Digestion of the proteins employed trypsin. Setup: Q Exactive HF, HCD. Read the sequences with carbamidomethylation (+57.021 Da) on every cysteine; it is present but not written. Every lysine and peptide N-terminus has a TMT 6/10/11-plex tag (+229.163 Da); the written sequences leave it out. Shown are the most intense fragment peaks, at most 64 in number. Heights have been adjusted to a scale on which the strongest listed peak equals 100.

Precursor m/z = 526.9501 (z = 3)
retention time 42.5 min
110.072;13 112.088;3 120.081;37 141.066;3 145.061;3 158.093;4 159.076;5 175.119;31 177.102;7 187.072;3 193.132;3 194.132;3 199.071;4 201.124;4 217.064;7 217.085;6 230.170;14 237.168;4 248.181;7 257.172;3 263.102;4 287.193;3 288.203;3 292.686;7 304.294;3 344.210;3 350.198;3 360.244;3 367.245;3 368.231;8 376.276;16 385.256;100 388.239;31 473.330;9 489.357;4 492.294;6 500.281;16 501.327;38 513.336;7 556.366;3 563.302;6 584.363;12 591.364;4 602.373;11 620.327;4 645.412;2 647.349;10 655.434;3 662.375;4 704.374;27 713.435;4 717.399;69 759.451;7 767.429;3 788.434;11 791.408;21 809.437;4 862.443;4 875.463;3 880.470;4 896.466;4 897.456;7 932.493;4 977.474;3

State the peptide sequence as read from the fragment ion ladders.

The precursor ion (m/z 526.9501, charge 3+) has a neutral mass of 1577.828 Da.

y series, C-terminal end first, starting from the mass of water plus a proton (19.018):
y1 175.119: +156.101 = R
y2 288.203: +113.084 = L/I
y3 385.256: +97.053 = P
y4 500.281: +115.025 = D
y5 647.349: +147.068 = F
y6 704.374: +57.025 = G
y7 791.408: +87.034 = S
y8 862.443: +71.035 = A
y9 977.474: +115.031 = D
Subtracting the last y ion from MH+: 601.36 = an open gap

b ladder (N-terminus first), start = proton (1.007):
b1 287.193: +286.186 = G with the terminal +229.16
b2 388.239: +101.046 = T
b3 501.327: +113.088 = L/I
b4 602.373: +101.046 = T
b5 717.399: +115.026 = D
b6 788.434: +71.035 = A
b7 875.463: +87.029 = S
b8 932.493: +57.030 = G

It matches GTITDASGFDPLR, which is 1577.825 Da by calculation. These steps cannot tell L from I.

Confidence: 99%
Peak labels: 175.119 [y(1)+], 288.203 [y(2)+], 385.256 [y(3)+], 193.132 [y(3)++], 500.281 [y(4)+], 647.349 [y(5)+], 704.374 [y(6)+], 791.408 [y(7)+], 862.443 [y(8)+], 977.474 [y(9)+], 287.193 [b(1)+], 388.239 [b(2)+], 501.327 [b(3)+], 602.373 [b(4)+], 717.399 [b(5)+], 788.434 [b(6)+], 875.463 [b(7)+], 932.493 [b(8)+], 158.093 [y(1)-NH3+], 367.245 [y(3)-H2O+], 368.231 [y(3)-NH3+], 584.363 [b(4)-H2O+], 360.244 [a(2)+], 473.330 [a(3)+], 141.066 [int. AS-H2O], 145.061 [int. SG], 159.076 [int. AS], 187.072 [int. DA], 263.102 [int. FD], 112.088 [imm R-NH3], 120.081 [imm F], 230.170 [whole tag]